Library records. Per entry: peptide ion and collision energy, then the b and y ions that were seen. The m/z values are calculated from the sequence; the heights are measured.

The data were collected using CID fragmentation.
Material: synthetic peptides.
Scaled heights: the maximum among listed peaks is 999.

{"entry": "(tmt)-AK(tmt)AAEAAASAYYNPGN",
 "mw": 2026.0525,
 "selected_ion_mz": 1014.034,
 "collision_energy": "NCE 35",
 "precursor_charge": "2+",
 "mz_array": [287.135,401.178,564.241,571.850,615.366,650.885,658.465,727.305,729.502,732.417,800.539,813.948,870.970,885.374,919.496,929.582,948.007,956.411,1000.619,1071.656,1142.693,1229.725,1300.763,1463.826,1626.889,1740.932],
 "intensity_array": [10,30,10,50,90,150,20,20,20,370,70,400,999,10,50,60,140,20,30,80,110,60,90,120,110,120],
 "ann": ["y3","y4","y5","b8^2","b9^2","b10^2","b2","y6","b3","b11^2","b4","b12^2","b13^2","y8","b14^2","b5","b15^2","y9","b6","b7","b8","b9","b10","b11","b12","b13"]}

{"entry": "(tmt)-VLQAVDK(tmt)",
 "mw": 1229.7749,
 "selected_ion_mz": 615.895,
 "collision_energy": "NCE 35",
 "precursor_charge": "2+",
 "mz_array": [329.239,331.208,376.276,442.323,451.779,491.303,570.381,590.371,641.418,661.408,740.487,789.467,855.514,902.551],
 "intensity_array": [370,30,999,260,10,210,390,220,190,340,190,210,859,579],
 "ann": ["b1","y4^2","y1","b2","y6^2","y2","b3","y3","b4","y4","b5","y5","b6","y6"]}

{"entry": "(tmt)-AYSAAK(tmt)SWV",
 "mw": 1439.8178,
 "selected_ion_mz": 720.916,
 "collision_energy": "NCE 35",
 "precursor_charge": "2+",
 "mz_array": [301.207,464.271,525.821,551.303,569.337,570.816,622.340,662.377,693.377,748.456,819.493,890.530,977.562,1050.635,1137.667,1140.625],
 "intensity_array": [240,230,699,180,869,80,170,999,260,180,230,190,340,40,20,350],
 "ann": ["b1","b2","b6^2","b3","b7^2","y8^2","b4","b8^2","b5","y4","y5","y6","y7","b6","b7","y8"]}

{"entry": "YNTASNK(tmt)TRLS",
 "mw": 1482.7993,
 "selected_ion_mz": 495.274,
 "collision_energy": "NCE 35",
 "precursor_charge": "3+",
 "mz_array": [219.134,278.114,375.235,379.161,417.274,450.198,474.295,476.283,504.769,517.811,553.330,555.293,603.854,633.344,660.875,689.886],
 "intensity_array": [30,200,10,60,130,50,440,80,10,400,420,10,999,90,200,120],
 "ann": ["y2","b2","y3","b3","y5^2","b4","y6^2","y4","b7^2","y7^2","y8^2","b8^2","y9^2","b9^2","y10^2","b10^2"]}

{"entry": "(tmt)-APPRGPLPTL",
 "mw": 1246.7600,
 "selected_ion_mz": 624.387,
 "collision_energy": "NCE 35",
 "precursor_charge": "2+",
 "mz_array": [233.150,301.207,330.202,354.721,398.260,443.286,459.790,474.287,508.316,540.339,558.840,597.361,651.414,708.435,753.462,850.515,918.572,947.567],
 "intensity_array": [30,390,180,10,20,10,100,90,60,10,170,40,70,10,40,40,100,999],
 "ann": ["y2","b1","y3","b5^2","b2","y4","b7^2","y9^2","b8^2","y5","b9^2","y6","b4","b5","y7","y8","b7","y9"]}

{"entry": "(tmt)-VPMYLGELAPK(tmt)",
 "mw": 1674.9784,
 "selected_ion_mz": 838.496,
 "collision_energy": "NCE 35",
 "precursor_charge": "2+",
 "mz_array": [329.239,376.276,426.291,473.328,544.366,557.332,657.450,674.381,720.395,786.492,843.514,890.501,956.598,1019.543,1119.661,1132.627,1203.665,1250.702,1347.754],
 "intensity_array": [370,120,10,879,210,60,160,60,200,60,160,40,150,190,80,210,470,30,999],
 "ann": ["b1","y1","b2","y2","y3","b3","y4","y10^2","b4","y5","y6","b6","y7","b7","y8","b8","b9","y9","y10"]}

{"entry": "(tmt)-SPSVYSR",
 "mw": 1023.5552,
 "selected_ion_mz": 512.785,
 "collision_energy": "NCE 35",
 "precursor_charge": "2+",
 "mz_array": [175.119,262.151,262.645,317.202,354.687,414.255,425.214,501.287,524.283,600.355,611.315,708.367,763.419,850.451],
 "intensity_array": [190,30,10,430,20,20,80,160,30,679,50,999,559,370],
 "ann": ["y1","y2","y4^2","b1","y6^2","b2","y3","b3","y4","b4","y5","y6","b5","b6"]}

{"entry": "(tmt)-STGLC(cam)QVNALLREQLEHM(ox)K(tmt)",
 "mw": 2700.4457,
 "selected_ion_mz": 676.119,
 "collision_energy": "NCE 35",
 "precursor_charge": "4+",
 "mz_array": [330.689,376.276,475.271,523.311,576.321,588.355,609.343,652.030,658.353,660.370,714.895,727.055,748.386,771.935,776.066,806.956,836.456,863.977,876.445,900.485,913.511,957.027,977.541,1021.549],
 "intensity_array": [20,40,40,30,10,70,20,20,10,999,10,60,20,40,30,30,30,100,40,50,30,30,10,130],
 "ann": ["y3^2","y1","b3","y2","y12^3","b4","y13^3","y14^3","y8^2","y3","y9^2","b17^3","b5","b12^2","b18^3","y11^2","b13^2","y12^2","b6","b14^2","y13^2","b15^2","y14^2","b16^2"]}

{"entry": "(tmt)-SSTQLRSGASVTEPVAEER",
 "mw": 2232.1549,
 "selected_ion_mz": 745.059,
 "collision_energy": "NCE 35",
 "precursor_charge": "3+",
 "mz_array": [252.624,304.162,317.202,350.685,404.234,433.204,451.766,495.283,504.241,505.282,515.264,523.793,559.312,594.299,603.310,633.341,652.362,700.362,702.886,767.407,800.918,815.934,829.405,865.468,900.986,902.526,915.471,930.453,958.987,965.508,1029.521,1116.553,1117.616,1187.590,1204.648,1244.612,1303.717,1331.644,1533.807],
 "intensity_array": [20,280,30,20,20,10,120,30,40,70,20,20,40,40,170,190,140,609,180,939,20,200,80,400,350,110,50,230,110,999,310,70,50,30,10,40,20,70,40],
 "ann": ["y4^2","y2","b1","y6^2","b2","y3","b6^2","b7^2","y4","b3","y9^2","b8^2","b9^2","y11^2","y5","b4","b11^2","y6","b12^2","b13^2","y15^2","b14^2","y7","b15^2","b16^2","b6","y17^2","y8","y18^2","b17^2","y9","y10","b9","y11","b10","y12","b11","y13","b13"]}

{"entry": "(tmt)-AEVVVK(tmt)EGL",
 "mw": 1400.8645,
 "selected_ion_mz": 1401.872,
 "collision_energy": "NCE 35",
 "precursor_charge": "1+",
 "mz_array": [430.250,529.318,628.387,675.424,727.455,774.492,873.561,972.629,1084.713,1101.672,1213.756,1270.777],
 "intensity_array": [70,140,260,180,260,170,110,120,689,100,999,290],
 "ann": ["b2","b3","b4","y4","b5","y5","y6","y7","b6","y8","b7","b8"]}

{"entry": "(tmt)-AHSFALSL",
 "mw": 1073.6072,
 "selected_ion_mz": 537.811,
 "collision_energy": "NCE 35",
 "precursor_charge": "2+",
 "mz_array": [219.134,332.218,336.687,372.206,403.255,428.748,438.266,472.264,525.298,672.367,743.404,856.488],
 "intensity_array": [70,30,130,999,10,639,40,629,30,70,190,140],
 "ann": ["y2","y3","b4^2","b5^2","y4","b6^2","b2","b7^2","b3","b4","b5","b6"]}

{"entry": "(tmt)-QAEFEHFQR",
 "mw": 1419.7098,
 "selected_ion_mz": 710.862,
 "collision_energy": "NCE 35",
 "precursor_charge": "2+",
 "mz_array": [303.178,358.229,429.266,450.246,486.243,532.251,558.308,559.777,587.305,623.806,705.377,716.347,834.419,863.416,971.478,992.458,1063.496,1118.547,1246.605],
 "intensity_array": [30,290,150,100,370,20,470,200,999,330,40,30,949,410,250,170,500,150,230],
 "ann": ["y2","b1","b2","y3","b6^2","y8^2","b3","b7^2","y4","b8^2","b4","y5","b5","y6","b6","y7","y8","b7","b8"]}